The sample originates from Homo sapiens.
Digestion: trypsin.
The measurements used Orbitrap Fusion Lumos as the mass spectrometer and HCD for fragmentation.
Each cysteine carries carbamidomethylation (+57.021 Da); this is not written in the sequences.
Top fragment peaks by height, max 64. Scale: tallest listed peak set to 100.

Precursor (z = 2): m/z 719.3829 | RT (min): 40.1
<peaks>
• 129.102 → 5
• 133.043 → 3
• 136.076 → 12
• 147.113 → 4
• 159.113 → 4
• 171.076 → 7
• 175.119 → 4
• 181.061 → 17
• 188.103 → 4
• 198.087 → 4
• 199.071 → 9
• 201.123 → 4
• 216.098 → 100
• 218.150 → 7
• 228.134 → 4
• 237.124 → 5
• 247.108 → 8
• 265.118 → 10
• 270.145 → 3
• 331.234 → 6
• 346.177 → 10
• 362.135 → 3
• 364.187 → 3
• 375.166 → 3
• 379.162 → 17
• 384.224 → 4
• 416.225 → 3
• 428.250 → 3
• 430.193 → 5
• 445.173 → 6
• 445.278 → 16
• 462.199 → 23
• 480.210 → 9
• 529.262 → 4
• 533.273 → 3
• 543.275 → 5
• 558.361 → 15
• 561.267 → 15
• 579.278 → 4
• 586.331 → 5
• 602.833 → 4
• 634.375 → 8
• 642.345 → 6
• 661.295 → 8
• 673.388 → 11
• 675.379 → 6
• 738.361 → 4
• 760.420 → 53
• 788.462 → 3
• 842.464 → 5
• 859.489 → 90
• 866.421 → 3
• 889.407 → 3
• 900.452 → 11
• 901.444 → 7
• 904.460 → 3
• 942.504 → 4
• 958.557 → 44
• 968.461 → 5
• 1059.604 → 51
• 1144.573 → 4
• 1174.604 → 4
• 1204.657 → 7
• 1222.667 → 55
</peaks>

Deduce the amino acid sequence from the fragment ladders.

Precursor record: m/z 719.3829 | charge 2+ | neutral mass 1436.751 Da.

y fragments, read from the C-terminus, starting with one water and one proton (19.018):
y1 147.113: +128.095 = K
y2 218.150: +71.037 = A
y3 331.234: +113.084 = L/I
y4 445.278: +114.044 = N
y5 558.361: +113.083 = L/I
y6 673.388: +115.027 = D
y7 760.420: +87.032 = S
y8 859.489: +99.069 = V
y9 958.557: +99.068 = V
y10 1059.604: +101.047 = T
y11 1222.667: +163.063 = Y
Last y ion to whole peptide (MH+): 215.09 = possibly N + T, or Q + S

From the N-terminus, the b series, with one proton (1.007) as its origin:
b2 216.098: +215.091 = possibly N + T, or Q + S
b3 379.162: +163.064 = Y
b4 480.210: +101.048 = T
b5 579.278: +99.068 = V

Partial sequence: [gap 215.091]YTVVSDLNLAK. Each L may be isoleucine.

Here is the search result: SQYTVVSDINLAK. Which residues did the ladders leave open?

SQ weighs 215.091, for the gap of 215.091.
Total: 1436.751 Da calculated, 1436.751 Da from the precursor.

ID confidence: 0.99
Fragment assignments: 129.102: y1-H2O; 136.076: imm(Y); 147.113: y1; 188.103: a2; 198.087: b2-H2O; 199.071: b2-NH3; 201.123: y2-NH3; 216.098: b2; 218.150: y2; 228.134: internal IN; 237.124: internal YT-CO; 247.108: internal YT-H2O; 265.118: internal YT; 331.234: y3; 346.177: internal YTV-H2O; 362.135: b3-NH3; 364.187: internal YTV; 379.162: b3; 428.250: y4-NH3; 430.193: internal SDIN; 445.278: y4; 462.199: b4-H2O; 480.210: b4; 558.361: y5; 561.267: b5-H2O; 579.278: b5; 602.833: y11-H2O(2+); 673.388: y6; 760.420: y7; 842.464: y8-NH3; 859.489: y8; 958.557: y9; 1059.604: y10; 1204.657: y11-H2O; 1222.667: y11